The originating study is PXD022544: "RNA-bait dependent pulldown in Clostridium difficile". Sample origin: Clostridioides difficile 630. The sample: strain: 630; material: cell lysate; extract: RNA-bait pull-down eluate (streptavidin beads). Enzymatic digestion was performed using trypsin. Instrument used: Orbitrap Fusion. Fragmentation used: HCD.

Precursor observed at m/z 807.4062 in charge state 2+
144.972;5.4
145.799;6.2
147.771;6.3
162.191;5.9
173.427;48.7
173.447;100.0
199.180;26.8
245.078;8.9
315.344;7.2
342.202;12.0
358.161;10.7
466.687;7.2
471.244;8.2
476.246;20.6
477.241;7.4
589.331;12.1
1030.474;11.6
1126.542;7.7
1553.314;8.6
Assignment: LIDEIDYYLSNQK (prob. 90%)
Modified residues: none
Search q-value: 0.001
Residues the ladder does not order: L1-D3, D6-Y8, S10-K13
Peaks accounted for: {"199.180": "a2", "476.246": "y4", "589.331": "y5", "342.202": "b3", "1030.474": "y8", "358.161": "internal-IDE", "471.244": "b4", "1126.542": "y9-NH3"}